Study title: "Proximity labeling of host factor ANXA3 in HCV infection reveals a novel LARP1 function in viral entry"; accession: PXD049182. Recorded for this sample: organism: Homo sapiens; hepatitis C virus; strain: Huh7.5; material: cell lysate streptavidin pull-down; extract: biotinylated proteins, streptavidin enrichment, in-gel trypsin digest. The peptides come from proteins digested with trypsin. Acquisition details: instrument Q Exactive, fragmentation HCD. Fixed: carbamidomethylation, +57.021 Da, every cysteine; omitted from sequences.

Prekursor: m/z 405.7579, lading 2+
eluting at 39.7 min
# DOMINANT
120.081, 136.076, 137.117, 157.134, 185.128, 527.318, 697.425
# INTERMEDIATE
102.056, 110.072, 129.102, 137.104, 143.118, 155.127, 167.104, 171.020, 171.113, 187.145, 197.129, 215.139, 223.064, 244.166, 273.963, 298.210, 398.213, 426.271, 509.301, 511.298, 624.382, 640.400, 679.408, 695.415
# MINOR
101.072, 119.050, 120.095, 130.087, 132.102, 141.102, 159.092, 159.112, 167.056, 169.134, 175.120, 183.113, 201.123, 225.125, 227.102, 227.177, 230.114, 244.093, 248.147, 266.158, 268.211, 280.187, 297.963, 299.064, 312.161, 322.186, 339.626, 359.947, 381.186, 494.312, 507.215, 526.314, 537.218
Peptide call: LGITQLR[+10.0083]
Confidence: confident, 99%
Modified residues: a heavy SILAC label on R7 | Formula: C29[13C]6H65N7[15N]4O10 | Calculated mass: 809.4999 Da | Cleavages seen: 6 of 6 | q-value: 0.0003 | Source protein: Phenylalanine--tRNA ligase alpha subunit (FARSA, Q9Y285) | Residues: 398-404 | Stretches of unproven order: none
Marked peaks:
185.13  y1 +R[+10.0083]
298.21  y2 +L
426.27  y3 +Q
527.32  y4 +T
640.40  y5 +I
697.43  y6 +G
171.11  b2 +LG
679.41  y6-H2O
143.12  a2
101.07  immonium Q